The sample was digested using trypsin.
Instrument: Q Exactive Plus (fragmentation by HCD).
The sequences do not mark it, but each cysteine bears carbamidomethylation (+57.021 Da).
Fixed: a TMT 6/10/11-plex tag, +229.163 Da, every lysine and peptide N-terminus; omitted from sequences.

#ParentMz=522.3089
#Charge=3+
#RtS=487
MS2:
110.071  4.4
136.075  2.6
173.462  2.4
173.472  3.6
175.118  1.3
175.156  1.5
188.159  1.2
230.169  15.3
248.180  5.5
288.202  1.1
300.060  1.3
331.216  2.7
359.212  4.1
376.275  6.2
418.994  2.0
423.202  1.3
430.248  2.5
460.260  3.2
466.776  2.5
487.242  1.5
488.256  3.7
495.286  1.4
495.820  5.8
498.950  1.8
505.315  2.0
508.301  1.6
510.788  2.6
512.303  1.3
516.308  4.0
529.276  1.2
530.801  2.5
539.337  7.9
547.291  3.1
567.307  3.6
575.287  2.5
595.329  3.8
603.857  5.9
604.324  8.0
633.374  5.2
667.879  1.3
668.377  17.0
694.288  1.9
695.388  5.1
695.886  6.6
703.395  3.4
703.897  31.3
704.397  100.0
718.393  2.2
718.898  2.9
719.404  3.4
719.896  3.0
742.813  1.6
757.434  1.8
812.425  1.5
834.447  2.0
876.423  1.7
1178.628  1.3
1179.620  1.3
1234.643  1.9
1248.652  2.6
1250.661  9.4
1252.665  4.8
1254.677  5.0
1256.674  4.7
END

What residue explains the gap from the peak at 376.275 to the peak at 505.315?
The gap is 129.040, which matches glutamate (E), residue mass 129.043.

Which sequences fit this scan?
EESKGAEK [0.99]

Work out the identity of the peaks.
cleaved tag (230.169) | a1 (331.216) | b1 (359.212) | y1 (376.275) | a2 (460.260) | b4(2+) (466.776) | b2 (488.256) | b5(2+) (495.286) | y5(2+) (495.820) | y2 (505.315) | precursor-18(3+) (516.308) | b6(2+) (530.801) | y6(2+) (539.337) | a3 (547.291) | b3 (575.287) | b7(2+) (595.329) | y7(2+) (603.857) | y4 (633.374)

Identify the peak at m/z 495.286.
mz=495.286; ion=b5(2+); description=the first 5 residues (EESKG), charge 2+

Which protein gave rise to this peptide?
14-3-3 domain-containing protein (CTHT_0054160, G0SBN0, Chaetomium thermophilum), residues 71 to 78.

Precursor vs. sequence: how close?
The expected m/z is 522.3098, making the error -1.8 ppm.